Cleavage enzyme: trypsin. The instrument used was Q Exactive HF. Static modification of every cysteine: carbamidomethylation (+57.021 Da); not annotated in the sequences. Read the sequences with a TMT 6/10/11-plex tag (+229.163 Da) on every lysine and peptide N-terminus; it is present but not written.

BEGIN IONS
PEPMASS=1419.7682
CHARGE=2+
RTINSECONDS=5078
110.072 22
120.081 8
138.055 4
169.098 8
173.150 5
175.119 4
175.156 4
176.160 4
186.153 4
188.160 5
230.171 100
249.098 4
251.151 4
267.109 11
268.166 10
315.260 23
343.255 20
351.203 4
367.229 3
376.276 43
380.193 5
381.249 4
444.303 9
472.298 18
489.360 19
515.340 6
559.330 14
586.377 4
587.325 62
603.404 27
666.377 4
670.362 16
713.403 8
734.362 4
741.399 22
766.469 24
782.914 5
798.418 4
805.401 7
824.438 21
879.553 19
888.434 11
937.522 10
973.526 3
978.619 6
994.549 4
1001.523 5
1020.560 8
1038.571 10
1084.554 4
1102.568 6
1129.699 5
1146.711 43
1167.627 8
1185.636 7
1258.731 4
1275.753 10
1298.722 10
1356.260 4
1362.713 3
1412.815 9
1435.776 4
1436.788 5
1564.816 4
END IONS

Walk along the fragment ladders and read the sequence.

The precursor is at m/z 1419.7682, its charge is 2+, and its neutral mass is 2837.522 Da.

y ladder, read from the C-terminal end, beginning with water plus a proton (19.018):
y1 376.276: +357.258 = K(+229.16)
y2 489.360: +113.084 = L/I
y3 603.404: +114.044 = N
y4 766.469: +163.065 = Y
y5 879.553: +113.084 = L/I
y6 978.619: +99.066 = V
y8 1146.711: +168.092 = perhaps A + P (order unknown)
y9 1275.753: +129.042 = E
y10 1412.815: +137.062 = H
Spacing between the final y ion and MH+: 1425.71 = an unresolved gap

b-ion ladder, read starting at the N-terminus, from a single proton (1.007):
b1 343.255: +342.248 = L/I with the terminal +229.16
b2 472.298: +129.043 = E
b3 587.325: +115.027 = D
b4 734.362: +147.037 = M(+15.99)
b5 805.401: +71.039 = A

Joining the ladders at b 805.401 and y 1412.815: 621.32 = an unresolved gap

These singly charged ions give only part of the sequence: LEDM[Oxidation]A[621.32 Da]HE[168.092 Da]VLYNLK. L = Leu or Ile.

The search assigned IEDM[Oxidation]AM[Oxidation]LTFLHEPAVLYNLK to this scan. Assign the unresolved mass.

M[Oxidation]LTFL weighs 621.320, for the gap of 621.32.
PA weighs 168.090, for the gap of 168.092.
Peptide mass: 2837.511 Da (calculated).

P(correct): 99%
Identified fragments:
mz,ion
376.28,y1
489.36,y2
603.40,y3
766.47,y4
879.55,y5
978.62,y6
1146.71,y8
1275.75,y9
1412.82,y10
343.26,b1
472.30,b2
587.33,b3
734.36,b4
805.40,b5
586.38,y3-NH3
1258.73,y9-NH3
670.36,b4-CH4SO
741.40,b5-CH4SO
888.43,b6-CH4SO
1001.52,b7-CH4SO
1102.57,b8-CH4SO
1362.71,b10-CH4SO
315.26,a1
444.30,a2
559.33,a3
169.10,internal PA
249.10,internal HE-H2O
251.15,internal LH
267.11,internal HE
268.17,internal PAV
380.19,internal LHE
381.25,internal PAVL
110.07,imm. H
120.08,imm. F
230.17,intact tag